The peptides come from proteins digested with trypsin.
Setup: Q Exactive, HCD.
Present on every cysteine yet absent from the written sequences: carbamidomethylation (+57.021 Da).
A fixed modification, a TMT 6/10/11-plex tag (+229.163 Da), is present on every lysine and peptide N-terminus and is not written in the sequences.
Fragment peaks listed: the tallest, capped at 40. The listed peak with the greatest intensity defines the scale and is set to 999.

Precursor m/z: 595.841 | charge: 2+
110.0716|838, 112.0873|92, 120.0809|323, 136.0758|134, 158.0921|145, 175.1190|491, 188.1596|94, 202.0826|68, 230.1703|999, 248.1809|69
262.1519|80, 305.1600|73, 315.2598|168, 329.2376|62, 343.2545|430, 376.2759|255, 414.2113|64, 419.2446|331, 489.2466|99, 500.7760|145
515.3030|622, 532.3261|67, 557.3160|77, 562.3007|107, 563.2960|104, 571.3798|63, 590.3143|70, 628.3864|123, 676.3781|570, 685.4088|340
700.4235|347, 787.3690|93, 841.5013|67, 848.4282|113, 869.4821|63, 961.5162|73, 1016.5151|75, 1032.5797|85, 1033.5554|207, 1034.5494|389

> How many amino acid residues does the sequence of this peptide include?
It has 9 residues.

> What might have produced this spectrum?
LGDLGPSFR (prob. 99%)

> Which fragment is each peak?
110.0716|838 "unassigned", 112.0873|92 "R-NH3 immonium", 120.0809|323 "F immonium", 136.0758|134 "unassigned", 158.0921|145 "y(1)-NH3", 175.1190|491 "y(1)", 188.1596|94 "unassigned", 202.0826|68 "unassigned", 230.1703|999 "tag ion", 248.1809|69 "unassigned"
262.1519|80 "unassigned", 305.1600|73 "y(2)-NH3", 315.2598|168 "a(1)", 329.2376|62 "unassigned", 343.2545|430 "b(1)", 376.2759|255 "unassigned", 414.2113|64 "unassigned", 419.2446|331 "unassigned", 489.2466|99 "y(4)-NH3", 500.7760|145 "unassigned"
515.3030|622 "b(3)", 532.3261|67 "unassigned", 557.3160|77 "unassigned", 562.3007|107 "unassigned", 563.2960|104 "y(5)", 571.3798|63 "unassigned", 590.3143|70 "unassigned", 628.3864|123 "b(4)", 676.3781|570 "y(6)", 685.4088|340 "b(5)"
700.4235|347 "unassigned", 787.3690|93 "unassigned", 841.5013|67 "unassigned", 848.4282|113 "y(8)", 869.4821|63 "unassigned", 961.5162|73 "unassigned", 1016.5151|75 "unassigned", 1032.5797|85 "unassigned", 1033.5554|207 "unassigned", 1034.5494|389 "unassigned"